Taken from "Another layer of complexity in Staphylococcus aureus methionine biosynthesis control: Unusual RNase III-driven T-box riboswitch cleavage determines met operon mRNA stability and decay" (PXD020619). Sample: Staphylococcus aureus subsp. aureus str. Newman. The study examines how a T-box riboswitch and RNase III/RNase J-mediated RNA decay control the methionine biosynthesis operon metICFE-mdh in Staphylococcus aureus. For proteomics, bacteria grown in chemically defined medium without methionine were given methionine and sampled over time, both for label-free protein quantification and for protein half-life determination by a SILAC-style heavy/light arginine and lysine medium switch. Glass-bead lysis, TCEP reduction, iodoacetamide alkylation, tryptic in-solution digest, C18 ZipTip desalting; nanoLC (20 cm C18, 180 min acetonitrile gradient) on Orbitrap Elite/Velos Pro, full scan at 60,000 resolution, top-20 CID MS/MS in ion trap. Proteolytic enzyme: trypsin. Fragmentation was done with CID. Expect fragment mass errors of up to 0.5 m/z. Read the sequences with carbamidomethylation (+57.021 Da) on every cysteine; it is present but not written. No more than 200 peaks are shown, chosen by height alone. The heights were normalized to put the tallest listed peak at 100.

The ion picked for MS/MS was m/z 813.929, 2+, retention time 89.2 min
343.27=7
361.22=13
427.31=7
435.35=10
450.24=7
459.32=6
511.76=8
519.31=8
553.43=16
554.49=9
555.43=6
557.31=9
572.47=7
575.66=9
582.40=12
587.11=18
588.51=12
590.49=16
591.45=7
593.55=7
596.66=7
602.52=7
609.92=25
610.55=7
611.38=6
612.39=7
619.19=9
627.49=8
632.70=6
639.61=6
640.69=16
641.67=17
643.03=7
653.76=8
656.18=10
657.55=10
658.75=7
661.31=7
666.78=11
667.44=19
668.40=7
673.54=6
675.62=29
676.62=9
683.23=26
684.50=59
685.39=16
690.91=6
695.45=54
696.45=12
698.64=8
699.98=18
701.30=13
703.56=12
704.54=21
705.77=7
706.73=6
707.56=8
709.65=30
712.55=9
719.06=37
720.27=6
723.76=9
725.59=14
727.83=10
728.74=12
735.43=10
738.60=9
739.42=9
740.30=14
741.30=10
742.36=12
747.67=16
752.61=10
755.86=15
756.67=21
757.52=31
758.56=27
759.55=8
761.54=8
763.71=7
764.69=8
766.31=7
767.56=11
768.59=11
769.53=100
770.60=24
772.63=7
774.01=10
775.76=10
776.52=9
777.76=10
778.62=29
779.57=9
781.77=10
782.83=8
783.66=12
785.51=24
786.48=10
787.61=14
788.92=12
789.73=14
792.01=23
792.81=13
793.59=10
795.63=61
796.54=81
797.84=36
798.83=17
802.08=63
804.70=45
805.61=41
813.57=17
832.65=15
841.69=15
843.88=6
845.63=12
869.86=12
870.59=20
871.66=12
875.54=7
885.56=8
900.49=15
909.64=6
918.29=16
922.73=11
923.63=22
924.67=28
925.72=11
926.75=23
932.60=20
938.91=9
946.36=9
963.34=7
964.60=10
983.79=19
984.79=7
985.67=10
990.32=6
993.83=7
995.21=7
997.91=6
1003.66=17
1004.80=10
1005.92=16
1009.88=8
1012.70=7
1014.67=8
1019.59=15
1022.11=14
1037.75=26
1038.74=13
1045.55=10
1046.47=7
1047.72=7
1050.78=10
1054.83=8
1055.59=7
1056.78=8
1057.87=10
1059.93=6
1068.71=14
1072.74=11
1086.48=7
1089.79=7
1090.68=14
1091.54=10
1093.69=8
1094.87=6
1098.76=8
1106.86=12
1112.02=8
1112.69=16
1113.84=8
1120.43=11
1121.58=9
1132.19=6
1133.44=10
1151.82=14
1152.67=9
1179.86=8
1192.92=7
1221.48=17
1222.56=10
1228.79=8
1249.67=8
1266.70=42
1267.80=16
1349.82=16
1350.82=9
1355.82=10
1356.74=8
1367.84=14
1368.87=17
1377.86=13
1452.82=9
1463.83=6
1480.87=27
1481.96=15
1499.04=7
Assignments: y5 = 590.49 | y6 +L = 703.56 | y8 +TQ = 932.60 | y10 +FI = 1192.92 | y11 +Y = 1355.82 | b3 +RDY = 435.35 | b4 +F = 582.40 | b5 +I = 695.45 | b6 +T = 796.54 | b7 +Q = 924.67 | b8 +L = 1037.75 | b10 +ND = 1266.70 | b11 +T = 1367.84 | b11²⁺ = 684.50 | b12 +L = 1480.87 | y4-NH3 = 459.32 | y5-H2O = 572.47 | b10-NH3 = 1249.67 | b12-NH3 = 1463.83 | a5 = 667.44 | y12-H2O or a12 = 1452.82 | precursor-H2O²⁺ = 804.70 | y5 iso1 = 591.45 | b5 iso1 = 696.45 | b7 iso1 = 925.72 | b8 iso1 = 1038.74 | b10 iso1 = 1267.80 | y11 iso1 = 1356.74 | b12 iso1 = 1481.96
Assignment: RDYFITQLNDTLK
Confidence in the match: very high
Runners-up: none
Calculated mass: 1625.8413 Da
Backbone bonds with an ion: 10 of 12
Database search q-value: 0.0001
Observed mass: 1625.843 Da